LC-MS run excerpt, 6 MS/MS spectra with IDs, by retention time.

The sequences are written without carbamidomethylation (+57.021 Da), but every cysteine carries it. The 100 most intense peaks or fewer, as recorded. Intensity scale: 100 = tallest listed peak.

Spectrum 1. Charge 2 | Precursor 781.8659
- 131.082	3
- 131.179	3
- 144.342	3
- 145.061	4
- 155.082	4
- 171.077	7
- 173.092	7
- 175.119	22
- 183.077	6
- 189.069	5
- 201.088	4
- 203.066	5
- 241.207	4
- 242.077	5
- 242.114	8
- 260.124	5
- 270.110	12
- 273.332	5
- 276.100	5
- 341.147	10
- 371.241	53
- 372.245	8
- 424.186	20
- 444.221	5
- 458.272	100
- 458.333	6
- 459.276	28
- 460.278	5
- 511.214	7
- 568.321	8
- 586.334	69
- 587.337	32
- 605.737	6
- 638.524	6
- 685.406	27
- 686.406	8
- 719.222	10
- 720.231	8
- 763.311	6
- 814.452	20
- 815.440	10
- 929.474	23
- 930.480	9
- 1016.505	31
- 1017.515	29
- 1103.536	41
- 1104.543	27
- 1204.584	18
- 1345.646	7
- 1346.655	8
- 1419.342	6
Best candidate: Q[+0.9840]ASATSSDEVQSPVR
Est. probability: 99%
Alternative assignments: none in contention
Backbone bonds with an ion: 11 of 14
Ion assignments: {"175.119": "y1", "371.241": "y3", "458.272": "y4", "586.334": "y5", "685.406": "y6", "814.452": "y7", "929.474": "y8", "1016.505": "y9", "1103.536": "y10", "1204.584": "y11", "201.088": "b2", "568.321": "y5-H2O", "183.077": "b2-H2O", "270.110": "b3-H2O", "341.147": "b4-H2O", "173.092": "a2", "260.124": "a3", "203.066": "internal-SD", "372.245": "y3 M+1", "459.276": "y4 M+1", "460.278": "y4 M+2", "587.337": "y5 M+1", "686.406": "y6 M+1", "930.480": "y8 M+1", "1017.515": "y9 M+1", "1104.543": "y10 M+1"}

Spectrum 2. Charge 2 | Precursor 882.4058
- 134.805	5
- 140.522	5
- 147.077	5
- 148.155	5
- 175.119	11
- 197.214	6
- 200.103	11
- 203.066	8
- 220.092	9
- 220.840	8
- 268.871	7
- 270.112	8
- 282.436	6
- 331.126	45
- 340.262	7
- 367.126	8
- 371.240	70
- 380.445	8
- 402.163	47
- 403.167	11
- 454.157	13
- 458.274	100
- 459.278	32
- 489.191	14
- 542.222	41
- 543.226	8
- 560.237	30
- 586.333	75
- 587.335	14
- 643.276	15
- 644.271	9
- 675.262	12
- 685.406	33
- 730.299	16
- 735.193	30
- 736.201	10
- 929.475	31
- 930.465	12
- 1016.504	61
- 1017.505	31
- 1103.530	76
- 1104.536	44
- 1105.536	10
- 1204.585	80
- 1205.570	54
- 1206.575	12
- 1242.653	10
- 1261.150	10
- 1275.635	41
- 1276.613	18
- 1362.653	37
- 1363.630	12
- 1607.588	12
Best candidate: SDQASATSSDEVQSPVR
Est. probability: 99%
Alternative assignments: none in contention
Backbone bonds with an ion: 13 of 16
Ion assignments: {"175.119": "y1", "371.240": "y3", "458.274": "y4", "586.333": "y5", "685.406": "y6", "929.475": "y8", "1016.504": "y9", "1103.530": "y10", "1204.585": "y11", "1275.635": "y12", "1362.653": "y13", "203.066": "b2", "331.126": "b3", "402.163": "b4", "489.191": "b5", "560.237": "b6", "542.222": "b6-H2O", "643.276": "b7-H2O", "730.299": "b8-H2O", "200.103": "internal-QA", "403.167": "b4 M+1", "459.278": "y4 M+1", "543.226": "b6-H2O M+1", "587.335": "y5 M+1", "1017.505": "y9 M+1", "1104.536": "y10 M+1", "1105.536": "y10 M+2"}

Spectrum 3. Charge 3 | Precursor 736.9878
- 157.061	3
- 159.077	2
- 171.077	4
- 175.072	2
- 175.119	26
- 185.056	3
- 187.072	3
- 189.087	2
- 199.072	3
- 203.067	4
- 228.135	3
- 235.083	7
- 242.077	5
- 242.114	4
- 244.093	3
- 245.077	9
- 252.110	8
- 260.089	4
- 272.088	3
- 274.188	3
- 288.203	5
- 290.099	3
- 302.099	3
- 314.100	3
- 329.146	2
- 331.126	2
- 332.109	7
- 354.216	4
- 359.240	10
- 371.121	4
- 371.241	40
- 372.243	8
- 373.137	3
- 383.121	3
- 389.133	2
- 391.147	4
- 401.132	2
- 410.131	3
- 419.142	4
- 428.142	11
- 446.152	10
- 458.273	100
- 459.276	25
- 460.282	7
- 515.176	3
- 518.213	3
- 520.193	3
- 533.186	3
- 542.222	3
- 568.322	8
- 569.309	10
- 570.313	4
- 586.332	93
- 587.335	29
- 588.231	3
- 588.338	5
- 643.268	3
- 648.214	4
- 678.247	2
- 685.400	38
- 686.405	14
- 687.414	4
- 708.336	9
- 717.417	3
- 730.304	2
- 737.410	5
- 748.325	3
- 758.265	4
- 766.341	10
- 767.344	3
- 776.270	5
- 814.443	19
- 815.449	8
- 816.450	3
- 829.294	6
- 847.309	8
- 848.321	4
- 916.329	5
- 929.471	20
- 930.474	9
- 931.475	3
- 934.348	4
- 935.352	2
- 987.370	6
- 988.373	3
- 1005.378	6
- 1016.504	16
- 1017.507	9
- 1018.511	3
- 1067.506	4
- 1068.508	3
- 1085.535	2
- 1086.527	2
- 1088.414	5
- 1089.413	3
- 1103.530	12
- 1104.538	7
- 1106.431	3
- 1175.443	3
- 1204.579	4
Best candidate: GSDGESDQASATSSDEVQSPVR
Est. probability: 99%
Alternative assignments: none in contention
Backbone bonds with an ion: 18 of 21
Ion assignments: {"175.119": "y1", "274.188": "y2", "371.241": "y3", "458.273": "y4", "586.332": "y5", "685.400": "y6", "814.443": "y7", "929.471": "y8", "1016.504": "y9", "1103.530": "y10", "1204.579": "y11", "260.089": "b3", "446.152": "b5", "533.186": "b6", "648.214": "b7", "776.270": "b8", "847.309": "b9", "934.348": "b10", "1005.378": "b11", "1106.431": "b12", "354.216": "y3-NH3", "568.322": "y5-H2O", "569.309": "y5-NH3", "1085.535": "y10-H2O", "242.077": "b3-H2O", "428.142": "b5-H2O", "515.176": "b6-H2O", "758.265": "b8-H2O", "829.294": "b9-H2O", "916.329": "b10-H2O", "987.370": "b11-H2O", "1088.414": "b12-H2O", "1175.443": "b13-H2O", "157.061": "internal-SS-H2O", "159.077": "internal-AS", "171.077": "internal-TS-H2O", "175.072": "internal-SS", "185.056": "internal-SD-H2O", "187.072": "internal-GE", "189.087": "internal-TS", "203.067": "internal-SD", "228.135": "internal-VQ", "244.093": "internal-DQ", "245.077": "internal-DE", "272.088": "internal-SSD-H2O", "290.099": "internal-SSD", "302.099": "internal-DGE", "314.100": "internal-ESD-H2O", "331.126": "internal-SDQ", "332.109": "internal-ESD", "389.133": "internal-SDGE", "391.147": "internal-TSSD", "419.142": "internal-SSDE", "372.243": "y3 M+1", "459.276": "y4 M+1", "460.282": "y4 M+2", "570.313": "y5-NH3 M+1", "587.335": "y5 M+1", "588.338": "y5 M+2", "686.405": "y6 M+1", "687.414": "y6 M+2", "815.449": "y7 M+1", "816.450": "y7 M+2", "930.474": "y8 M+1", "931.475": "y8 M+2", "935.352": "b10 M+1", "988.373": "b11-H2O M+1", "1017.507": "y9 M+1", "1018.511": "y9 M+2", "1089.413": "b12-H2O M+1", "1104.538": "y10 M+1"}

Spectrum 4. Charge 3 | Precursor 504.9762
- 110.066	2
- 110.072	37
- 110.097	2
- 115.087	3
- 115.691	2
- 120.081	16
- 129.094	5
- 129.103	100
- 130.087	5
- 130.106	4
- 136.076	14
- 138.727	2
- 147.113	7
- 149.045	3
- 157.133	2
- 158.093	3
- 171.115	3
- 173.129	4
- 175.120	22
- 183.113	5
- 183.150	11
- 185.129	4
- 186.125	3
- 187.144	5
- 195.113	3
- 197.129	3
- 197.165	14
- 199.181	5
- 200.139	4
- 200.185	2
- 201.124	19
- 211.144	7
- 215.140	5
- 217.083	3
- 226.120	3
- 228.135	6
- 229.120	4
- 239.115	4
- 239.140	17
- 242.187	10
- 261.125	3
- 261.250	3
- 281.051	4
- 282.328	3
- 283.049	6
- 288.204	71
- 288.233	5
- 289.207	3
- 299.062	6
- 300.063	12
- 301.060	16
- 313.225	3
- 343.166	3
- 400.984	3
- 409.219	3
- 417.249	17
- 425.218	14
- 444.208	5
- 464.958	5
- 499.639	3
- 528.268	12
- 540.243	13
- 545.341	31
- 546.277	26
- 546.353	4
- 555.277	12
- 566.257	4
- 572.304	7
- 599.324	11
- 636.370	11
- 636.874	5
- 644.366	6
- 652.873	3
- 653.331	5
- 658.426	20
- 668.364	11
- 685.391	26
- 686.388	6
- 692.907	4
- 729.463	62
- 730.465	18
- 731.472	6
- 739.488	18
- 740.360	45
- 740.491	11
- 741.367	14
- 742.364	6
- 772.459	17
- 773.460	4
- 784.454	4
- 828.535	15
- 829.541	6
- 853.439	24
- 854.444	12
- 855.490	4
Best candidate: KLTDNLVALKEIR
Est. probability: 99%
Alternative assignments: none in contention
Backbone bonds with an ion: 10 of 12
Ion assignments: {"175.120": "y1", "288.204": "y2", "417.249": "y3", "545.341": "y4", "658.426": "y5", "729.463": "y6", "828.535": "y7", "636.370": "y11(2+)", "692.907": "y12(2+)", "242.187": "b2", "572.304": "b5", "685.391": "b6", "784.454": "b7", "855.490": "b8", "158.093": "y1-NH3", "555.277": "b5-NH3", "668.364": "b6-NH3", "313.225": "internal-ALK", "444.208": "internal-LTDN", "289.207": "y2 M+1", "636.874": "y11(2+) M+1", "686.388": "b6 M+1", "730.465": "y6 M+1", "731.472": "y6 M+2", "829.541": "y7 M+1"}

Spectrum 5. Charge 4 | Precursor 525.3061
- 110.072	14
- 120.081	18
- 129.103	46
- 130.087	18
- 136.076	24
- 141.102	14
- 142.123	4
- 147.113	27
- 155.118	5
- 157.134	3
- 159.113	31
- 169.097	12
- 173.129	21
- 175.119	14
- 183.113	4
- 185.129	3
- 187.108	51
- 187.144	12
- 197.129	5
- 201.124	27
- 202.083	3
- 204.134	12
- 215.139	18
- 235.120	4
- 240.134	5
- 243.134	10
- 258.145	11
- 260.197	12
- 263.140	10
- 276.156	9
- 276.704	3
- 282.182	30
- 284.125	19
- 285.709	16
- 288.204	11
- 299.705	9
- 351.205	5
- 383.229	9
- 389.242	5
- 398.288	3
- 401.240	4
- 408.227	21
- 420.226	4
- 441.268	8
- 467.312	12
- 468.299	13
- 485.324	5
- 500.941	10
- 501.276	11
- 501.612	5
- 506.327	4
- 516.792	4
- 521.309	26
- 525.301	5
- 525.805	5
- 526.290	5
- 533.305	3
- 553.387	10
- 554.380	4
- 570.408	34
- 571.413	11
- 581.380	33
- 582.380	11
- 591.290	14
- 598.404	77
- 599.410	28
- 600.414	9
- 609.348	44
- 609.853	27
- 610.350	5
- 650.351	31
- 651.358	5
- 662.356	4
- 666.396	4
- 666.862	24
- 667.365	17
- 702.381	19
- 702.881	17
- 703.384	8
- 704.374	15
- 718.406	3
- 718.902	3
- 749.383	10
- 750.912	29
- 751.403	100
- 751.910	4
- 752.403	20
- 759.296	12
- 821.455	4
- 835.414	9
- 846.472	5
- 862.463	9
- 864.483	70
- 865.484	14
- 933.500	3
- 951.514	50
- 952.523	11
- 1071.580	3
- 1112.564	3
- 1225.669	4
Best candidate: KRLSLPADIRLPEGYLEK
Est. probability: 99%
Alternative assignments: none in contention
Backbone bonds with an ion: 10 of 17
Ion assignments: {"147.113": "y1", "276.156": "y2", "389.242": "y3", "835.414": "y7", "609.348": "y10(2+)", "666.862": "y11(2+)", "702.381": "y12(2+)", "750.912": "y13(2+)", "500.941": "y13(3+)", "398.288": "b3", "485.324": "b4", "598.404": "b5", "299.705": "b5(2+)", "441.268": "b8(2+)", "129.103": "y1-H2O", "130.087": "y1-NH3", "258.145": "y2-H2O", "467.312": "b4-H2O", "468.299": "b4-NH3", "581.380": "b5-NH3", "570.408": "a5", "282.182": "internal-LPA", "284.125": "internal-PAD", "666.396": "internal-PADIRL", "136.076": "imm. Y", "501.276": "y13(3+) M+1", "501.612": "y13(3+) M+2", "571.413": "a5 M+1", "582.380": "b5-NH3 M+1", "599.410": "b5 M+1", "600.414": "b5 M+2", "609.853": "y10(2+) M+1", "610.350": "y10(2+) M+2", "667.365": "y11(2+) M+1", "702.881": "y12(2+) M+1", "703.384": "y12(2+) M+2"}

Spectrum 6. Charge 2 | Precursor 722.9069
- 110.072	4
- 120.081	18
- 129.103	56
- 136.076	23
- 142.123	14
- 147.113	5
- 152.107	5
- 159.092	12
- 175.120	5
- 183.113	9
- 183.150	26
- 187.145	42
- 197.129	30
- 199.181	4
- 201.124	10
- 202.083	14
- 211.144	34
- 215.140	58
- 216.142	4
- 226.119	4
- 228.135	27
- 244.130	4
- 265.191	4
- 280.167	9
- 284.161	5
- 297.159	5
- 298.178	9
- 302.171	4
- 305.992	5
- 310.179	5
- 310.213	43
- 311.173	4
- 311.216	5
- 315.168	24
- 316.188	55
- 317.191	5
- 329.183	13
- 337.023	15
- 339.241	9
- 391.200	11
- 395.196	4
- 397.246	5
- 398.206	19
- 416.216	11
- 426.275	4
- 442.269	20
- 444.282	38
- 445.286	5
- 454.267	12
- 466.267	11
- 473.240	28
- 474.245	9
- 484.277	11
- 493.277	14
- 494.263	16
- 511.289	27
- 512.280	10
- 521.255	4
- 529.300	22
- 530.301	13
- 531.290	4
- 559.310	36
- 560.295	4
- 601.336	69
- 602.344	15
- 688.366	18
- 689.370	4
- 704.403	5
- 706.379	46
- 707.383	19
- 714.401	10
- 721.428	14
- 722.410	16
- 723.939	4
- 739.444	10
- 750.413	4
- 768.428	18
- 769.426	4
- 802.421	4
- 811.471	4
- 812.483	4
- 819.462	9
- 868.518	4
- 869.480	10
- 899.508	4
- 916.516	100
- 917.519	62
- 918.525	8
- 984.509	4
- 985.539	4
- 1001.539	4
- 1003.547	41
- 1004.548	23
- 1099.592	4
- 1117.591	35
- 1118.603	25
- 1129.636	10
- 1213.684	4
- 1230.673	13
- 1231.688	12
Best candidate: LTLNSPIFDKPLS
Est. probability: 99%
Alternative assignments: none in contention
Backbone bonds with an ion: 9 of 12
Ion assignments: {"316.188": "y3", "444.282": "y4", "559.310": "y5", "706.379": "y6", "819.462": "y7", "916.516": "y8", "1003.547": "y9", "1117.591": "y10", "1230.673": "y11", "215.140": "b2", "442.269": "b4", "529.300": "b5", "739.444": "b7", "1001.539": "b9", "1129.636": "b10", "201.124": "y2-H2O", "298.178": "y3-H2O", "426.275": "y4-H2O", "688.366": "y6-H2O", "985.539": "y9-H2O", "493.277": "y9-H2O(2+)", "197.129": "b2-H2O", "310.213": "b3-H2O", "511.289": "b5-H2O", "869.480": "b8-NH3", "984.509": "b9-NH3", "187.145": "a2", "714.401": "prec-NH3(2+)", "183.150": "internal-PI-CO", "202.083": "internal-NS", "211.144": "internal-PI", "228.135": "internal-LN", "244.130": "internal-DK", "297.159": "internal-LNS-H2O", "311.173": "internal-TLN-H2O", "315.168": "internal-LNS", "329.183": "internal-TLN", "339.241": "internal-KPL", "391.200": "internal-FDK", "416.216": "internal-TLNS", "454.267": "internal-DKPL", "473.240": "internal-PIFD", "601.336": "internal-PIFDK", "120.081": "imm. F", "216.142": "b2 M+1", "311.216": "b3-H2O M+1", "317.191": "y3 M+1", "445.286": "y4 M+1", "474.245": "internal-PIFD M+1", "530.301": "b5 M+1", "602.344": "internal-PIFDK M+1", "689.370": "y6-H2O M+1", "707.383": "y6 M+1", "917.519": "y8 M+1", "918.525": "y8 M+2", "1004.548": "y9 M+1", "1118.603": "y10 M+1"}

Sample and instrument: Derived from Homo sapiens. How were the ions fragmented? By HCD.